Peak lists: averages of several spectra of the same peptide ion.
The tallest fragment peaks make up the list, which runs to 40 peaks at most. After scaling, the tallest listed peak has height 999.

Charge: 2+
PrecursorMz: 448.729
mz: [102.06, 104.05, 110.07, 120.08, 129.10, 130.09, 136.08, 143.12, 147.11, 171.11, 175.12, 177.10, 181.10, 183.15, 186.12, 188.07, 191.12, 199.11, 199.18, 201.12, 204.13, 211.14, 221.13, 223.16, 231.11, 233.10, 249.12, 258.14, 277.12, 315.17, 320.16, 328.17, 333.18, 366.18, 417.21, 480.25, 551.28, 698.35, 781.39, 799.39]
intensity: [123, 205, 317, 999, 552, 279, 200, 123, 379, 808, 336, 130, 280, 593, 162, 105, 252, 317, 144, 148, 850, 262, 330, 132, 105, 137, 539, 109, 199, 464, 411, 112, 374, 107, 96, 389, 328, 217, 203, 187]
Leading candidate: PTFAFEGK [confident]
PTMs: none
Calculated mass: 895.4440 Da
Explained intensity: 73%
Bonds covered: 7 of 7
Source protein: Ribonuclease E (rne, P21513)
Position in protein: 1031-1038
Marked peaks:
  102.06 E immonium
  120.08 F immonium
  129.10 y1-H2O
  130.09 y1-NH3
  147.11 y1
  171.11 a2
  181.10 b2-H2O
  186.12 y2-H2O
  199.11 b2
  204.13 y2
  221.13 internal-TF-CO
  231.11 internal-TF-H2O
  249.12 internal-TF
  277.12 internal-FE
  315.17 y3-H2O
  320.16 internal-TFA
  328.17 b3-H2O
  333.18 y3
  366.18 internal-FAF
  417.21 b4
  480.25 y4
  551.28 y5
  698.35 y6
  781.39 y7-H2O
  799.39 y7

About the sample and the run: Sample organism: Escherichia coli. Method used for fragmentation: HCD.